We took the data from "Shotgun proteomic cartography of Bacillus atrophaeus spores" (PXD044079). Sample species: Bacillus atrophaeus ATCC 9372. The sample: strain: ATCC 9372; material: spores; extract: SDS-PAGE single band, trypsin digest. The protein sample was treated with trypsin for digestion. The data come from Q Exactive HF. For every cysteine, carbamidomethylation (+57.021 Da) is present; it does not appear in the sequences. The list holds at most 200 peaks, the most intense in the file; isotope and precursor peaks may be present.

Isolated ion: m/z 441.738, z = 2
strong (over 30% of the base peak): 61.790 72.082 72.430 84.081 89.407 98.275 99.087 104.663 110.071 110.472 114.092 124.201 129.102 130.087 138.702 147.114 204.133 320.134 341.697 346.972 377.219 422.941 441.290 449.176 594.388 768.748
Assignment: KTFSTNGK, 0.90
Modifications: none
Elemental formula: C38H63N11O13
Backbone bonds with an ion: 3 of 7
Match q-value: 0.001
From protein: Aconitate hydratase (BATR1942_07030, A0ABM5LX00)
Species: Bacillus atrophaeus
Fragment ions:
84.08  Imm-K-NH3
129.10  y1-H2O+
130.09  y1-NH3+
147.11  y1+
204.13  y2+
377.22  b3+